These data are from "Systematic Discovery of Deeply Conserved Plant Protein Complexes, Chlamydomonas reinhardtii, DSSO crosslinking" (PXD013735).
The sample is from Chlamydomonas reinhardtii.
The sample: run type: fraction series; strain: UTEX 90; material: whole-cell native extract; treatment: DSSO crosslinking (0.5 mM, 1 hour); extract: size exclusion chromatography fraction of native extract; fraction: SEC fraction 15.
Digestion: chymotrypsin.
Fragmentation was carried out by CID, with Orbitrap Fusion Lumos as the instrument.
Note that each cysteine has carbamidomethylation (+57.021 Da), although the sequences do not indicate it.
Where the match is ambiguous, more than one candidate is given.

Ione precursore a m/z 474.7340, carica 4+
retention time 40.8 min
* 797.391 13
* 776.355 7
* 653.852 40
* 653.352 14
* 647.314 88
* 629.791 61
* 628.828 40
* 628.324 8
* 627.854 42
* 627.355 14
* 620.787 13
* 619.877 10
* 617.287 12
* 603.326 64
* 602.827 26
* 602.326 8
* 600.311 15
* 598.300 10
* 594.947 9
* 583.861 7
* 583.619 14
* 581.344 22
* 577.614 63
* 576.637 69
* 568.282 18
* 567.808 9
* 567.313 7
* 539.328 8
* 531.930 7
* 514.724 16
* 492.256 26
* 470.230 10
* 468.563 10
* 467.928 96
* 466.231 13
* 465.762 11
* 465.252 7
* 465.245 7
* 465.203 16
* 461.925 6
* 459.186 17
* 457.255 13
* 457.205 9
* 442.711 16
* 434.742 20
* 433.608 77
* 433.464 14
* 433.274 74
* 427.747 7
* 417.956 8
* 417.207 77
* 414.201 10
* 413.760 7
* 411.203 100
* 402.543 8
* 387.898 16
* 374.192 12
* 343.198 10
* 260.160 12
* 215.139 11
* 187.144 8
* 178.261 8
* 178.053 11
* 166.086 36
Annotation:
m/z 647.314: b5
m/z 417.207: y11^3
m/z 577.614: b15^3
m/z 166.086: y1
m/z 492.256: y9^2
m/z 434.742: y8^2
m/z 514.724: b8^2
m/z 797.391: b14^2
m/z 374.192: y10^3
m/z 470.230: precursor-H2O^4
m/z 594.947: y15^3
m/z 776.355: b6
m/z 531.930: b14^3
Top hit: IDRFDEHDGPVRGVHF
Match confidence: 90%
Modified residues: none | Molecular formula: C84H122N26O25 | Theoretical neutral mass: 1894.9074 Da | Precursor mass error: -0.3 ppm | Intensity explained: 25% | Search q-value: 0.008 | Taxon: Chlamydomonas reinhardtii | Precursor neutral mass: 1894.907 Da